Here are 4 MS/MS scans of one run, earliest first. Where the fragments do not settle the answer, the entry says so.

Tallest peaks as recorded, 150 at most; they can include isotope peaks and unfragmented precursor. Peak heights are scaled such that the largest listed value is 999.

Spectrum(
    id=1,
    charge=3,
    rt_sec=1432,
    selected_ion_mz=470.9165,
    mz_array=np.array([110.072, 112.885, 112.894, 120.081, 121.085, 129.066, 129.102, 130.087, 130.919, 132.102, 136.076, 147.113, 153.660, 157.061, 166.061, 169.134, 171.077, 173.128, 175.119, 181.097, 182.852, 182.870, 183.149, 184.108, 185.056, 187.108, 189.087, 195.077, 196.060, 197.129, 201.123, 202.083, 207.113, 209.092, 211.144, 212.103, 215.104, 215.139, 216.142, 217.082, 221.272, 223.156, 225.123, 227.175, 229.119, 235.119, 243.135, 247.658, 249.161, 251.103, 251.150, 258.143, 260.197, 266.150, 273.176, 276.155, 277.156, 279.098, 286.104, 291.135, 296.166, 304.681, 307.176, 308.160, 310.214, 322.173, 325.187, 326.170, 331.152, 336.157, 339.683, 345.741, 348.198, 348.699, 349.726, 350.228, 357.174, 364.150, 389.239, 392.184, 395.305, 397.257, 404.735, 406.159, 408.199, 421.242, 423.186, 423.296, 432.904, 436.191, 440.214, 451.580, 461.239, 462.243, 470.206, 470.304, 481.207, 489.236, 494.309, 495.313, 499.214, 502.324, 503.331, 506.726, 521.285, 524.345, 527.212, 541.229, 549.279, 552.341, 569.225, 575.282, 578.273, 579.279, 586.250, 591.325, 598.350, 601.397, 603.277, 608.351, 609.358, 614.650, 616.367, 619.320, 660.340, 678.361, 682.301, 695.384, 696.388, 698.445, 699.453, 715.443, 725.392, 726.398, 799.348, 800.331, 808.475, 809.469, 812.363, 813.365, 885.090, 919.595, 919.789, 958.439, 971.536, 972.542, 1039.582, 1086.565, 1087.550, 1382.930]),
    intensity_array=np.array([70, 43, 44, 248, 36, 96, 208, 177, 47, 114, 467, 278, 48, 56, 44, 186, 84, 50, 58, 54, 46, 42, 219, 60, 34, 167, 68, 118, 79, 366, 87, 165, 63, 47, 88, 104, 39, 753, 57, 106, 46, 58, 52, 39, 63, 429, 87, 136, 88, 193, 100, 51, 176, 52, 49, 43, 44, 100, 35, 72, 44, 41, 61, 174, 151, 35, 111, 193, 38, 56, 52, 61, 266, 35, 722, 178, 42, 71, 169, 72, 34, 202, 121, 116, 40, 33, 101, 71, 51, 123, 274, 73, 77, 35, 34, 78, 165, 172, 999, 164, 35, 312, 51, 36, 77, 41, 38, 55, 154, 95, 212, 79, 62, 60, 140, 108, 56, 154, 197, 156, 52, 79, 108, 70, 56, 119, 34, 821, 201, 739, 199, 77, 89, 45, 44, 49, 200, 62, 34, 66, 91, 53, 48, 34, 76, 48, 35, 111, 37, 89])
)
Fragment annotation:
mz,ion
147.113,y1 +K
260.197,y2 +I
397.257,y3 +H
494.309,y4 +P
247.658,y4^2
608.351,y5 +N
304.681,y5^2
695.384,y6 +S
348.198,y6^2
808.475,y7 +L
404.735,y7^2
971.536,y8 +Y
1086.565,y9 +D
432.904,y11^3 +PI
212.103,b2 +NP
325.187,b3 +I
440.214,b4 +D
603.277,b5 +Y
129.102,y1-18
130.087,y1-17
591.325,y5-17
296.166,y5-17^2
678.361,y6-17
339.683,y6-17^2
195.077,b2-17
307.176,b3-18
308.160,b3-17
423.186,b4-17
586.250,b5-17
184.108,a2
575.282,a5
326.170,PID internal
392.184,IDY internal
436.191,SNPH internal
462.243,NPHI internal
489.236,PIDY internal
110.072,imm(H)
136.076,imm(Y)
348.699,y6^2 M+1
495.313,y4 M+1
609.358,y5 M+1
696.388,y6 M+1
972.542,y8 M+1
Proposed peptides: {"NPIDYLSNPHIK": "99%"}
Modifications: none; Share of listed intensity explained: 40%; Protein: Histone demethylase JHD2 (JHD2, P47156); Position in protein: 16-27; Species: Saccharomyces cerevisiae

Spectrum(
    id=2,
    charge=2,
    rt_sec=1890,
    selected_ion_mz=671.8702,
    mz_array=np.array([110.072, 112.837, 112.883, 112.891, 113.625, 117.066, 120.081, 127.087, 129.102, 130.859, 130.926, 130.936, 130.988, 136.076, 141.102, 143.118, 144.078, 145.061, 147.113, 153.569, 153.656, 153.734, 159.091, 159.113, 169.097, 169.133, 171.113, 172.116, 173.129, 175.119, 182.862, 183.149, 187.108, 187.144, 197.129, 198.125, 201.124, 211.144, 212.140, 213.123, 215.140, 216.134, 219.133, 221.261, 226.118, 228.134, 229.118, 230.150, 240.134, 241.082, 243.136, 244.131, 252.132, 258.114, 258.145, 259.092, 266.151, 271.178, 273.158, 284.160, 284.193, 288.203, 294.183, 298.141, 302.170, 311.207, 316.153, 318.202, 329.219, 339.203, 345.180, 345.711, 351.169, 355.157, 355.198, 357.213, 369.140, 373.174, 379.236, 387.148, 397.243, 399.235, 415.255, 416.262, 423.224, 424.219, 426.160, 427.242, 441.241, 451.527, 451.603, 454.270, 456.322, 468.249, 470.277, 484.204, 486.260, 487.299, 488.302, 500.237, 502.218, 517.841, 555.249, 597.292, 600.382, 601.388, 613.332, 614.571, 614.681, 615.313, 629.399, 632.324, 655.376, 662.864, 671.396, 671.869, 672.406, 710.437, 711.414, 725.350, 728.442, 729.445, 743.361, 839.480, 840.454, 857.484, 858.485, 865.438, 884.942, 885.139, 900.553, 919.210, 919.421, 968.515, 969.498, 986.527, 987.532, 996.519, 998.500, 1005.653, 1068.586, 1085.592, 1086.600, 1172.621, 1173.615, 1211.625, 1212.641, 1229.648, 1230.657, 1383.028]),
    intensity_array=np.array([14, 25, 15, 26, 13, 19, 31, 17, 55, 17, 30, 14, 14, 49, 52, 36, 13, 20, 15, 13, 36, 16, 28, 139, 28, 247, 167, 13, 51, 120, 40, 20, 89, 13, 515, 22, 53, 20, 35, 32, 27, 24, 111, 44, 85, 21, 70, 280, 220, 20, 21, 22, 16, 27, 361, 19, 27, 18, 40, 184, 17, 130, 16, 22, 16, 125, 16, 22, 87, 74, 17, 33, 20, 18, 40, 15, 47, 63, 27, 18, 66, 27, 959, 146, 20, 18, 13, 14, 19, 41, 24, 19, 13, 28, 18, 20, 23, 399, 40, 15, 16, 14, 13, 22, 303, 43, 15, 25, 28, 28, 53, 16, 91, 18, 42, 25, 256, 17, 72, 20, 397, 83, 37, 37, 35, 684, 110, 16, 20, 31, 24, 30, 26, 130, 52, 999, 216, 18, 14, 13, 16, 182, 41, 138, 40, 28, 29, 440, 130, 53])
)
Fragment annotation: nothing assigned
Proposed peptides: none found

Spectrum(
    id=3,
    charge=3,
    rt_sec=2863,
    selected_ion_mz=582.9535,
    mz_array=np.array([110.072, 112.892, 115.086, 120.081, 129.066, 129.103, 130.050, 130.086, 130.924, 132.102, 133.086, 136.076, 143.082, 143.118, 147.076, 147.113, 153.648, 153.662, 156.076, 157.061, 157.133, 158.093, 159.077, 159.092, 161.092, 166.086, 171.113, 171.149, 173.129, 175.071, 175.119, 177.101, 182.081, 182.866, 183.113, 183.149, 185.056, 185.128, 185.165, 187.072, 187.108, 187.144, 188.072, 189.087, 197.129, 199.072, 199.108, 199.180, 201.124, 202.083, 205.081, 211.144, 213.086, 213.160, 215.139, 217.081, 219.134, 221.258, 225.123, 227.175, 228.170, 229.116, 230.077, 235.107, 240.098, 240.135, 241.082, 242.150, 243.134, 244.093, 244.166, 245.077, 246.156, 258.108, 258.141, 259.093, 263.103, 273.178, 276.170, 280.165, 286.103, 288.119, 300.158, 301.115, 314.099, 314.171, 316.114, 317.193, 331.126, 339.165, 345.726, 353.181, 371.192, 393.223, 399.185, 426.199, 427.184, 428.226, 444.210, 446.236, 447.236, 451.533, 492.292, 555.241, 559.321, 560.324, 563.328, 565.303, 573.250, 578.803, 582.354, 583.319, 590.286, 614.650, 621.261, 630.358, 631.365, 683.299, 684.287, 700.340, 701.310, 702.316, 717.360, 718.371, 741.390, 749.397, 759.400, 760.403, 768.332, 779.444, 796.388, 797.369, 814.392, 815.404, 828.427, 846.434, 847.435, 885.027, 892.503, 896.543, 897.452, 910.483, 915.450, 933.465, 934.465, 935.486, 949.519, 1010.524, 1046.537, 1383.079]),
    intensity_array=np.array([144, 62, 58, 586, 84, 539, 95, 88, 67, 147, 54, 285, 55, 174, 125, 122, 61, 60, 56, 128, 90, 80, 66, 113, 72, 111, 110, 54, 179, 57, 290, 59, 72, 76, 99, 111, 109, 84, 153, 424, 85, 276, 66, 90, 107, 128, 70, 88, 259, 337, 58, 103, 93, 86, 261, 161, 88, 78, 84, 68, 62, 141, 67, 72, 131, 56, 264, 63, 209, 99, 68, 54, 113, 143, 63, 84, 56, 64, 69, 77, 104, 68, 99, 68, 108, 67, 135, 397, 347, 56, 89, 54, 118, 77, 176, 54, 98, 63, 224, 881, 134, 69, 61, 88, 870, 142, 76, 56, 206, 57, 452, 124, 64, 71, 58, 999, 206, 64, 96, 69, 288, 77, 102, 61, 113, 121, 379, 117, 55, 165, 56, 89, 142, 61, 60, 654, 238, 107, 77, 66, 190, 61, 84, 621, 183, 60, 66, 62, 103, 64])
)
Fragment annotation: nothing assigned
Proposed peptides: unidentified

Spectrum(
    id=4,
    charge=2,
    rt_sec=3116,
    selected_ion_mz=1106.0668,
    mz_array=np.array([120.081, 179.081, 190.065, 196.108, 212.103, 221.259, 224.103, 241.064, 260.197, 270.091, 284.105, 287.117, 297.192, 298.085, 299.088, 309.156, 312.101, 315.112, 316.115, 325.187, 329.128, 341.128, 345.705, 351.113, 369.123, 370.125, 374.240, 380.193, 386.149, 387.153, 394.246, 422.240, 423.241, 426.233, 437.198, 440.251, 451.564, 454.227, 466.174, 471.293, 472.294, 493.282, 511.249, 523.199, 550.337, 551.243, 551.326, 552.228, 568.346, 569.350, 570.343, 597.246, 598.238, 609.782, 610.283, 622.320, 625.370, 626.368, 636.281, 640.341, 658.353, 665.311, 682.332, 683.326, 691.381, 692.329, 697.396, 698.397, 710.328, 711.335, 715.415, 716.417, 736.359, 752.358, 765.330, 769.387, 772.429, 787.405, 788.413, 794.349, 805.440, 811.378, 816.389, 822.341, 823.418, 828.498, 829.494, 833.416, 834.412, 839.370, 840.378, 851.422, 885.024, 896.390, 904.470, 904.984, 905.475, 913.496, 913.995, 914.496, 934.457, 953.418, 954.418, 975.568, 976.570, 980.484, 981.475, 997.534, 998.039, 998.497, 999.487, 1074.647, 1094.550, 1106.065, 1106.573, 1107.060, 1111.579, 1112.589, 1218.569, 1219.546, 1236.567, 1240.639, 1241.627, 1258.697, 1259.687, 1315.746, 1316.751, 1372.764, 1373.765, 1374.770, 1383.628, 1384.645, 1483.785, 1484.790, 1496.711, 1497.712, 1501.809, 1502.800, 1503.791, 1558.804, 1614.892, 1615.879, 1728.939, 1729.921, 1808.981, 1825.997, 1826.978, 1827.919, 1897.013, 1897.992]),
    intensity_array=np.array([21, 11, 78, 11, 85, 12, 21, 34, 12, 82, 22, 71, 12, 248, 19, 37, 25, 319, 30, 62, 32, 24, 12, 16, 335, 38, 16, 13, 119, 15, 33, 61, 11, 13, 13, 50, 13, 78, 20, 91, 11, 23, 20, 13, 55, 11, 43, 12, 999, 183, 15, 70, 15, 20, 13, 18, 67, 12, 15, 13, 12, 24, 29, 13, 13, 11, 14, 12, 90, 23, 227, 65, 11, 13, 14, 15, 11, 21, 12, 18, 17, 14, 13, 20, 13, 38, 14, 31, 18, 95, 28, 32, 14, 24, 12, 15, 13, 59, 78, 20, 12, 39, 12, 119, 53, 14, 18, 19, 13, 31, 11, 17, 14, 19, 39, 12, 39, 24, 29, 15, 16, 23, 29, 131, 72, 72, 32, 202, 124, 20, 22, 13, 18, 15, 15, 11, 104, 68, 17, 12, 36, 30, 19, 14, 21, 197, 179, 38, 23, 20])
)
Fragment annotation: nothing assigned
Proposed peptides: no reliable match

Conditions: The biological source of the sample is Saccharomyces cerevisiae. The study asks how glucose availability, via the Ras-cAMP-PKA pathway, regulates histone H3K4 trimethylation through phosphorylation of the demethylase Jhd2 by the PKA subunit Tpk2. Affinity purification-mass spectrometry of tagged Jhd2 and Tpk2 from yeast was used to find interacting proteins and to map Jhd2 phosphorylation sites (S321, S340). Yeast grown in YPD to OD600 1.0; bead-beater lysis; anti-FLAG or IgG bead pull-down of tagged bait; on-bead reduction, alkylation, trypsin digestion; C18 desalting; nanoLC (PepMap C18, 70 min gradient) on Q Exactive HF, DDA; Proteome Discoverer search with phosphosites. The sample: material: affinity-purified protein complexes from cell lysate; medium: YPD rich medium; time: grown to OD600 1.0; extract: anti-FLAG or IgG bead affinity purification, on-bead trypsin digest. Enzymatic digestion was performed using trypsin. Instrument and fragmentation method: Q Exactive HF, HCD.